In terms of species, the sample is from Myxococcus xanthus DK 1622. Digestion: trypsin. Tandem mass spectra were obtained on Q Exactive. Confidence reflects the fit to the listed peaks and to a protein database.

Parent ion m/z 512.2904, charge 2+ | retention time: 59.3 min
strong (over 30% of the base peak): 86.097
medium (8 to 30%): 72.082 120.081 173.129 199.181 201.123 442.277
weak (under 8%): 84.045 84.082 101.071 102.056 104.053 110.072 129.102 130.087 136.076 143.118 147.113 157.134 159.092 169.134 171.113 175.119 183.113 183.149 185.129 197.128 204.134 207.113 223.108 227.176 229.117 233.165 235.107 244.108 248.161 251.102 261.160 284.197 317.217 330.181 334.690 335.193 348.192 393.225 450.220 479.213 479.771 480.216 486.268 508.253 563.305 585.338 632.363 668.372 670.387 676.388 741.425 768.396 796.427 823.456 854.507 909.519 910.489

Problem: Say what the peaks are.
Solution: [(84.082, "K-NH3 immonium"), (86.097, "L/I immonium"), (120.081, "F immonium"), (129.102, "y1-H2O"), (130.087, "y1-NH3"), (147.113, "y1"), (173.129, "a2"), (183.113, "b2-H2O"), (199.181, "internal-LI-CO"), (201.123, "b2"), (207.113, "internal-SF-CO"), (227.176, "internal-LI"), (229.117, "internal-ID"), (233.165, "internal-FL-CO"), (235.107, "internal-SF"), (248.161, "y2"), (261.160, "internal-FL"), (330.181, "b3-H2O"), (335.193, "y3"), (348.192, "b3"), (450.220, "y4"), (563.305, "y5"), (676.388, "y6"), (823.456, "y7"), (910.489, "y8")]

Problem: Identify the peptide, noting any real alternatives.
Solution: ISFLIDSTK [0.99]

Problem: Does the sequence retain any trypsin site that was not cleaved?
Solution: None present.